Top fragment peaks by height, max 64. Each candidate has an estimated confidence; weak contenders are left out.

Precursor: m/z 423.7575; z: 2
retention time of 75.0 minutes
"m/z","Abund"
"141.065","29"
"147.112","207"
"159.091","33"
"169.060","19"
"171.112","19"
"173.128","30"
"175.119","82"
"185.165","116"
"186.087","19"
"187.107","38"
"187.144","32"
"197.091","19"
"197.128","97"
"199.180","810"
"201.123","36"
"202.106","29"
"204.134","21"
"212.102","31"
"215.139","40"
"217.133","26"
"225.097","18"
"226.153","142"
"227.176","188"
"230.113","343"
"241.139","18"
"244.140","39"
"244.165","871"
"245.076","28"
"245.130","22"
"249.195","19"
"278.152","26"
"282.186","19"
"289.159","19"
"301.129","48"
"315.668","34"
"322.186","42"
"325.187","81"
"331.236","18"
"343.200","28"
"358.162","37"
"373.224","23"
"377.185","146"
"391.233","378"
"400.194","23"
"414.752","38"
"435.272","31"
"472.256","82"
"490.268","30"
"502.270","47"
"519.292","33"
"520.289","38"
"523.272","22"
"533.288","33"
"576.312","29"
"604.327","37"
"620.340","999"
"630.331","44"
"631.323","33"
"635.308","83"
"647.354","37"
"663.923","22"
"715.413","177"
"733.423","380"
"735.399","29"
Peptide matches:
- LLTQFPK | 99%
Formula: C41H67N9O10
Calculated mass: 845.5011 Da
Share of listed intensity explained: 79%
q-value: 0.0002
Order not shown by the fragments: none
Assignments:
  147.11 y1
  244.17 y2
  391.23 y3
  519.29 y4
  620.34 y5
  733.42 y6
  227.18 b2
  226.15 y2-H2O
  373.22 y3-H2O
  502.27 y4-NH3
  715.41 y6-H2O
  199.18 a2
  414.75 precursor-H2O^2
  187.14 internal-LT-CO
  197.13 internal-LT-H2O
  212.10 internal-TQ-H2O
  215.14 internal-LT
  217.13 internal-FP-CO
  230.11 internal-TQ
  245.13 internal-FP
  325.19 internal-LTQ-H2O
  343.20 internal-LTQ
  377.19 internal-TQF
  490.27 internal-LTQF

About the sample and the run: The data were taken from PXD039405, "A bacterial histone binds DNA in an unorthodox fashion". Experimental condition: organism: Bdellovibrio bacteriovorus; material: cells; extract: whole cell extract; method: Q Exactive, HCD, 120 min gradient. Digestion: trypsin. The method of fragmentation was HCD.